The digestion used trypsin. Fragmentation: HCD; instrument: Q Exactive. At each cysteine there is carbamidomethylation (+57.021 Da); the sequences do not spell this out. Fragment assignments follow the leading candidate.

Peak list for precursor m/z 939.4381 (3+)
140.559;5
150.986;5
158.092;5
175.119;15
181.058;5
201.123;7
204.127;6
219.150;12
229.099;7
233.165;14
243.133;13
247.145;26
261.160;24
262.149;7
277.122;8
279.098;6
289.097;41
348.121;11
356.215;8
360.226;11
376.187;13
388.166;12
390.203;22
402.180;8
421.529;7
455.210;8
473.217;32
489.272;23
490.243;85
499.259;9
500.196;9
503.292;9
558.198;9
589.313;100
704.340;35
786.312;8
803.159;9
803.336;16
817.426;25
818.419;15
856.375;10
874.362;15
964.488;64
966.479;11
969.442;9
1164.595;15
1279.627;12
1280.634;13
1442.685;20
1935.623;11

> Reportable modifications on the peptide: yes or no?
No modification to report.

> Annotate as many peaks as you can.
175.119 (y1) | 262.149 (y2) | 490.243 (y4) | 589.313 (y5) | 704.340 (y6) | 817.426 (y7) | 964.488 (y8) | 1164.595 (y10) | 1279.627 (y11) | 1442.685 (y12) | 803.336 (b8) | 874.362 (b9) | 158.092 (y1-NH3) | 473.217 (y4-NH3) | 786.312 (b8-NH3) | 856.375 (b9-H2O) | 969.442 (b10-H2O) | 201.123 (a2) | 229.099 (PM internal) | 233.165 (IF-CO internal) | 261.160 (IF internal) | 279.098 (YD internal) | 289.097 (QC internal) | 376.187 (FLD internal) | 388.166 (CQV internal) | 402.180 (LCQ internal) | 489.272 (IFLD internal) | 1280.634 (y11 isotope)

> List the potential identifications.
VEQCGTGAALCQVYDSIFLDVPMSR, probability 99%

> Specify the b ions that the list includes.
b8 and b9.

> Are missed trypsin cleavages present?
No site was missed.